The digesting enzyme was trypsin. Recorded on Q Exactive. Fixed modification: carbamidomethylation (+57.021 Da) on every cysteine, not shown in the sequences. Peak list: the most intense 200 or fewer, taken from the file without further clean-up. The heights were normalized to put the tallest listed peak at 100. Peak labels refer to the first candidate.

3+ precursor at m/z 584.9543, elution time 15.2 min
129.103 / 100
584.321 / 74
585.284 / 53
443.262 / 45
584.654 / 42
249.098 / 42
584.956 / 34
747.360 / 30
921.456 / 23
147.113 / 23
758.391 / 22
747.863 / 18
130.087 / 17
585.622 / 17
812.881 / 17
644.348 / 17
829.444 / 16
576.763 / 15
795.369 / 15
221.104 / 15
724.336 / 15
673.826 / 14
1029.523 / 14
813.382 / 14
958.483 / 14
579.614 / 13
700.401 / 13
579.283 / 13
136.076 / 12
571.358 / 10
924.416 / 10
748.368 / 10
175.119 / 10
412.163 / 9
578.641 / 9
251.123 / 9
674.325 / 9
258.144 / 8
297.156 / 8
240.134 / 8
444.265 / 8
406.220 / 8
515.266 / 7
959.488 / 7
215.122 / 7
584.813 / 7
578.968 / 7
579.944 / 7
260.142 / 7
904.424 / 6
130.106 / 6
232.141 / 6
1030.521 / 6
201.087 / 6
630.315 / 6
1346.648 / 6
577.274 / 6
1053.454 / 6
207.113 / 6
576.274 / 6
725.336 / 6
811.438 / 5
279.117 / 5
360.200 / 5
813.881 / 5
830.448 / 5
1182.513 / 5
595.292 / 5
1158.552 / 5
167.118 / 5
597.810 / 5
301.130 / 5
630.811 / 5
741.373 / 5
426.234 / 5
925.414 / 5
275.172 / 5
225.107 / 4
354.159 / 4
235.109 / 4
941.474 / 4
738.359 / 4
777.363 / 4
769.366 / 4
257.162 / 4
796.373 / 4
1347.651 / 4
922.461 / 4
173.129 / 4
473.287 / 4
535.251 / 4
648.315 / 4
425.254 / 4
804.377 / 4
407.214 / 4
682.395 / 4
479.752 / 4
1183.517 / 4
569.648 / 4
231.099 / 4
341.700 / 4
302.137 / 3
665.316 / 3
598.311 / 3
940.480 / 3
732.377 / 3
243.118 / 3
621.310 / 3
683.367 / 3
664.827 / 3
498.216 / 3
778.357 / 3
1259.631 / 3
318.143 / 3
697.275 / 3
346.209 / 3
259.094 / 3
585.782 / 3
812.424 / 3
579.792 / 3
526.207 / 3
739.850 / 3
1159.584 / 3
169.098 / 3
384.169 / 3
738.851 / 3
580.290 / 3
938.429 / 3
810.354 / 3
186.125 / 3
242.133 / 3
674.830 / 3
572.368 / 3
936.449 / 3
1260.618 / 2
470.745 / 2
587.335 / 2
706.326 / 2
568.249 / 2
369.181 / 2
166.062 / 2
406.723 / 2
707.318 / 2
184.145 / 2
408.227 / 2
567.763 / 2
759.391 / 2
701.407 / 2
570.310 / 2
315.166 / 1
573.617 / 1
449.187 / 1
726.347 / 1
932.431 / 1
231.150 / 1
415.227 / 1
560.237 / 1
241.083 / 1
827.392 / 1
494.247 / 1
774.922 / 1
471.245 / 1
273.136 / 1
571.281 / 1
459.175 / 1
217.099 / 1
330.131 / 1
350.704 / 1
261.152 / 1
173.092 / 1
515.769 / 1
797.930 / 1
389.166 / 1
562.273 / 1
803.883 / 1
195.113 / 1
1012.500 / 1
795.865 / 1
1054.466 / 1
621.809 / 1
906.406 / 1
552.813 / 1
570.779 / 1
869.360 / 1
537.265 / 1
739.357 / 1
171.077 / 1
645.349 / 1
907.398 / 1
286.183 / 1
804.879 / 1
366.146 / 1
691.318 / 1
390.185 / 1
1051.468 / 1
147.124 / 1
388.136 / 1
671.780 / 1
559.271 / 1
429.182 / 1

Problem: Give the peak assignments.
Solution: 147.113 = y1 +K, 275.172 = y2 +Q, 346.209 = y3 +A, 443.262 = y4 +P, 571.358 = y5 +K, 286.183 = y5(2+), 700.401 = y6 +E, 350.704 = y6(2+), 829.444 = y7 +E, 415.227 = y7(2+), 958.483 = y8 +E, 479.752 = y8(2+), 1029.523 = y9 +A, 515.266 = y9(2+), 1158.552 = y10 +E, 579.792 = y10(2+), 1259.631 = y11 +T, 630.315 = y11(2+), 1346.648 = y12 +S, 673.826 = y12(2+), 747.360 = y13(2+) +F, 812.881 = y14(2+) +M, 260.142 = b2 +KM, 407.214 = b3 +F, 494.247 = b4 +S, 595.292 = b5 +T, 724.336 = b6 +E, 795.369 = b7 +A, 924.416 = b8 +E, 1053.454 = b9 +E, 1182.513 = b10 +E, 739.850 = b13(2+) +KPA, 803.883 = b14(2+) +Q, 129.103 = y1-18, 130.087 = y1-17, 257.162 = y2-18, 258.144 = y2-17, 425.254 = y4-18, 426.234 = y4-17, 682.395 = y6-18, 683.367 = y6-17, 341.700 = y6-18(2+), 811.438 = y7-18, 812.424 = y7-17, 406.220 = y7-18(2+), 940.480 = y8-18, 470.745 = y8-18(2+), 1012.500 = y9-17, 570.779 = y10-18(2+), 571.281 = y10-17(2+), 621.310 = y11-18(2+), 664.827 = y12-18(2+), 665.316 = y12-17(2+), 738.359 = y13-18(2+), 738.851 = y13-17(2+), 804.377 = y14-17(2+), 242.133 = b2-18, 243.118 = b2-17, 390.185 = b3-17, 577.274 = b5-18, 706.326 = b6-18, 707.318 = b6-17, 354.159 = b6-17(2+), 777.363 = b7-18, 906.406 = b8-18, 907.398 = b8-17, 579.283 = prec-17(3+), 584.956 = prec(3+), 169.098 = internal PA, 173.092 = internal EA-28, 201.087 = internal EA, 207.113 = internal FS-28, 217.099 = internal FS-18, 231.099 = internal TE, 235.109 = internal FS, 241.083 = internal EE-18, 251.123 = internal MF-28, 259.094 = internal EE, 279.117 = internal MF, 297.156 = internal PAQ, 302.137 = internal TEA, 330.131 = internal EAE, 366.146 = internal MFS, 388.136 = internal EEE, 389.166 = internal STEA, 459.175 = internal EAEE, 130.106 = y1-18+i, 406.723 = y7-18(2+)+i, 444.265 = y4+i, 471.245 = y8-18(2+)+i, 515.769 = y9(2+)+i, 572.368 = y5+i, 579.614 = prec-17(3+)+i, 579.944 = prec-17(3+)+2i, 580.290 = y10(2+)+i, 585.284 = prec(3+)+i, 585.622 = prec(3+)+2i, 621.809 = y11-18(2+)+i, 630.811 = y11(2+)+i, 674.325 = y12(2+)+i, 674.830 = y12(2+)+2i, 701.407 = y6+i, 725.336 = b6+i, 726.347 = b6+2i, 739.357 = y13-17(2+)+i, 747.863 = y13(2+)+i, 748.368 = y13(2+)+2i, 778.357 = b7-18+i, 796.373 = b7+i, 804.879 = y14-17(2+)+i, 813.382 = y14(2+)+i, 813.881 = y14(2+)+2i, 830.448 = y7+i, 925.414 = b8+i, 959.488 = y8+i, 1030.521 = y9+i, 1054.466 = b9+i, 1183.517 = b10+i, 1260.618 = y11+i, 1347.651 = y12+i

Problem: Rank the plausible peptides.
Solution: KMFSTEAEEEKPAQK [99%]

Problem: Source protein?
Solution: Ribonuclease E (rne, A0A6L9JLK5), residues 575 to 589.